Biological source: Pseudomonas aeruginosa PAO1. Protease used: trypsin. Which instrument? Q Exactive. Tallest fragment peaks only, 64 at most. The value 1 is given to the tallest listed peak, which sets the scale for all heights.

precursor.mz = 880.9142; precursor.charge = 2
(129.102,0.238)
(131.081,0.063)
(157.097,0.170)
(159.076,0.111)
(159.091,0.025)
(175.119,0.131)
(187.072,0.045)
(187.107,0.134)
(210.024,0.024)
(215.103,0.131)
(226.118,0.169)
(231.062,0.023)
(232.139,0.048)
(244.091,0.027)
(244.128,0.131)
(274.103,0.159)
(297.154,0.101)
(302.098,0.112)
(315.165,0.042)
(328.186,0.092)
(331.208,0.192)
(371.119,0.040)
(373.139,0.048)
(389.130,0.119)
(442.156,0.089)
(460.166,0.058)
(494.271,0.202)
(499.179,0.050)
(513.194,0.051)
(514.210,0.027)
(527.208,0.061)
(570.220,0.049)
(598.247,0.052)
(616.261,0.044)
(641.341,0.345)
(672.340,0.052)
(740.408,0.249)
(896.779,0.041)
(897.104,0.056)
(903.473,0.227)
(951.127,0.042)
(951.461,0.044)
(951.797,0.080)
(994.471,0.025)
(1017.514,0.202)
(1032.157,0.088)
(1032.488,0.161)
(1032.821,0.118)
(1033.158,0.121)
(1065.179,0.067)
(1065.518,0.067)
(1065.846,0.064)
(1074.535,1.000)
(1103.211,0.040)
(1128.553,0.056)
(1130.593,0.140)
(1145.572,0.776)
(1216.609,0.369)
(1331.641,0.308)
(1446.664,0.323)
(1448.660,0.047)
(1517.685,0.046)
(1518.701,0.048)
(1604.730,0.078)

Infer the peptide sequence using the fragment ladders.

Precursor at m/z 880.9142 and 2+, hence neutral mass 1759.814 Da.

y series, reading in from the C-terminus, initial value water plus a proton (19.018):
y1 175.119: +156.101 = R
y ion 331.208: +156.089 = tentatively R, or G + V, order unknown
y ion 494.271: +163.063 = Y
y ion 641.341: +147.070 = F
y ion 740.408: +99.067 = V
y ion 903.473: +163.065 = Y
y ion 1017.514: +114.041 = N
y ion 1074.535: +57.021 = G
y ion 1145.572: +71.037 = A
y ion 1216.609: +71.037 = A
y ion 1331.641: +115.032 = D
y ion 1446.664: +115.023 = D
y ion 1604.730: +158.066 = tentatively A + S, or G + T, order unknown
Going from the last y ion to the whole peptide (MH+): 156.09 = tentatively R, or G + V, order unknown

Stepping through the b ions from the N-terminus, beginning from a proton (1.007):
b ion 157.097: +156.090 = tentatively R, or G + V, order unknown
b ion 244.128: +87.031 = S
b ion 315.165: +71.037 = A
b ion 616.261: +301.096 = tentatively D + W, order unknown

From these steps alone: {156.090}SADDAAGNYVFY{156.089}R.

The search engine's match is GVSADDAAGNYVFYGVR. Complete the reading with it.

- GV: calculated 156.090, observed 156.090
- GV: calculated 156.090, observed 156.089
Its calculated mass is 1759.817 Da, and the precursor gives 1759.814.

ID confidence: 99%
What each peak is:
* 175.119 = y1
* 331.208 = y3
* 494.271 = y4
* 641.341 = y5
* 740.408 = y6
* 903.473 = y7
* 1017.514 = y8
* 1074.535 = y9
* 1145.572 = y10
* 1216.609 = y11
* 1331.641 = y12
* 1446.664 = y13
* 1604.730 = y15
* 157.097 = b2
* 244.128 = b3
* 315.165 = b4
* 616.261 = b7
* 1128.553 = y10-NH3
* 226.118 = b3-H2O
* 297.154 = b4-H2O
* 527.208 = b6-H2O
* 598.247 = b7-H2O
* 129.102 = a2
* 131.081 = int SA-CO
* 159.076 = int SA
* 187.072 = int AD
* 187.107 = int VS
* 231.062 = int DD
* 274.103 = int SAD
* 302.098 = int ADD
* 389.130 = int SADD